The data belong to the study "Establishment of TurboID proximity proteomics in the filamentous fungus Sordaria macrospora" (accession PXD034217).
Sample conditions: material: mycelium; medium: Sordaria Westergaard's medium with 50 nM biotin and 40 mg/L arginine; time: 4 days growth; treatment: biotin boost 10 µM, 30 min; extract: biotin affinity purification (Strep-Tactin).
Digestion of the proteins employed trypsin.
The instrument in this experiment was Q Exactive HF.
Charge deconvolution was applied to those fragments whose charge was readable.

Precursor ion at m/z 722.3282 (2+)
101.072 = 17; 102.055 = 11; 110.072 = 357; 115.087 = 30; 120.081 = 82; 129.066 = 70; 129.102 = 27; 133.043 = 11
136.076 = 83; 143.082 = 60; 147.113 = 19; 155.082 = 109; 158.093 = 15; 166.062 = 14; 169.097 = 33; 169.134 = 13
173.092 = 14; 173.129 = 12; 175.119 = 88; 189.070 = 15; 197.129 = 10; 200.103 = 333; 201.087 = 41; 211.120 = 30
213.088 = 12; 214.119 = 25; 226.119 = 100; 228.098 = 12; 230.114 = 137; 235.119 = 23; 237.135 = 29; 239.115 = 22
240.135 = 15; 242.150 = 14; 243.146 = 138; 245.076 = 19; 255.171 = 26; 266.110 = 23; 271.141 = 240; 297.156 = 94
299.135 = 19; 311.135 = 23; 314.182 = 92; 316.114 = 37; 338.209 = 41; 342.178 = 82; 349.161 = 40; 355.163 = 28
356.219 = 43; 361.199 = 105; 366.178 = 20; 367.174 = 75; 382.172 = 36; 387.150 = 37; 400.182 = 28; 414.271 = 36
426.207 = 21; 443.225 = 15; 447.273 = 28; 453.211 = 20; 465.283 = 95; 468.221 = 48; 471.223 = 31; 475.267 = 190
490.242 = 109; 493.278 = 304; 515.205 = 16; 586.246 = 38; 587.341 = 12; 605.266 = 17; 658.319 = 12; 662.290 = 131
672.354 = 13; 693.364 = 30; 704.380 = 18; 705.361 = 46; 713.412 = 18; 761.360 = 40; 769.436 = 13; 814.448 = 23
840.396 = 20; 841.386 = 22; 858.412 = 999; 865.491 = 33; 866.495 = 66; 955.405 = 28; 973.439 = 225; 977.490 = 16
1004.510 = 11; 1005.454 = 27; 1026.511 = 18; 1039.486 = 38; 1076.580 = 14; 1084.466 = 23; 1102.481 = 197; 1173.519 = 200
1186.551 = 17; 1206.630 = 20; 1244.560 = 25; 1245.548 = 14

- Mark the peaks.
  101.072 = a2 | 102.055 = imm E | 115.087 = int. AA-CO | 129.066 = b2 | 143.082 = int. AA | 158.093 = y1-NH3 | 169.134 = int. PV-CO | 173.092 = int. AE-CO | 175.119 = y1 | 197.129 = int. PV | 200.103 = b3 | 201.087 = int. AE | 213.088 = int. DP | 214.119 = int. AAA | 243.146 = a4 | 245.076 = int. ED | 271.141 = b4 | 314.182 = a5 | 316.114 = int. AED | 342.178 = b5 | 361.199 = y2 | 387.150 = int. AAED | 443.225 = a6 | 453.211 = b6-H2O | 471.223 = b6 | 490.242 = y3 | 586.246 = b7 | 605.266 = y4 | 662.290 = y5 | 761.360 = y6 | 840.396 = y7-H2O | 841.386 = y7-NH3 | 858.412 = y7 | 973.439 = y8 | 1084.466 = y9-H2O | 1102.481 = y9 | 1173.519 = y10 | 1244.560 = y11

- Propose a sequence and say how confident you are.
  - AGAAAEDPVGDEWR, 0.99

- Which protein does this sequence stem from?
  DM2 domain-containing protein (SMACR_07805, A0A8S8ZKA4), residues 449 to 462.

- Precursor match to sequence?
  Theoretical m/z 722.3286; mass error -0.5 ppm.

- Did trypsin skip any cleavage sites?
  None were missed.

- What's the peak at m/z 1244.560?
  The m/z 1244.560 peak is y11, meaning the last 11 residues (AAEDPVGDEWR), charge 1+.